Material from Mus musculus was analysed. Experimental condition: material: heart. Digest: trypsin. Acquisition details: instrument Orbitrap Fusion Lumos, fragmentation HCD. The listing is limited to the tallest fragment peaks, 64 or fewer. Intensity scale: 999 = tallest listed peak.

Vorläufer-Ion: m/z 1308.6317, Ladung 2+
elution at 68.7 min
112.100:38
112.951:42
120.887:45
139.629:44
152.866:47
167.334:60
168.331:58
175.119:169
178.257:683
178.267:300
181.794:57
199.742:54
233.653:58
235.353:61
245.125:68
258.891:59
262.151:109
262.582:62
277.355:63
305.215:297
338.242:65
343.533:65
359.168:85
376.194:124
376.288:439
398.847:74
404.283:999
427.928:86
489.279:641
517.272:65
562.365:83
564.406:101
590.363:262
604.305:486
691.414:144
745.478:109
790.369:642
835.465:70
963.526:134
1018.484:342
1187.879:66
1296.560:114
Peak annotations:
m/z 175.119: y1 +R
m/z 262.151: y2 +S
m/z 376.194: y3 +N
m/z 489.279: y4 +I
m/z 604.305: y5 +D
m/z 790.369: y7 +AD
m/z 1018.484: y9 +LD
m/z 1296.560: y11 +YD
m/z 404.283: b1 +[TMTpro]-V
m/z 590.363: b2 +W
m/z 691.414: b3 +T
m/z 835.465: b5 +SG
m/z 963.526: b6 +Q
m/z 245.125: y2-NH3
m/z 359.168: y3-NH3
m/z 376.288: a1
m/z 562.365: a2
m/z 305.215: tag ion
Ranking:
- [TMTpro]-VWTSGQVEEYDLDADDINSR - confident, 99%
Chemical formula: C106[13C]7H171N27[15N]2O42; Theoretical neutral mass: 2615.2312 Da; Cleavages seen: 13 of 19; Protein: Aquaporin-1 (Aqp1, Q02013); Residues whose order the peaks leave open: S4-G5, V7-E9, Y10-D11, L12-D13, A14-D15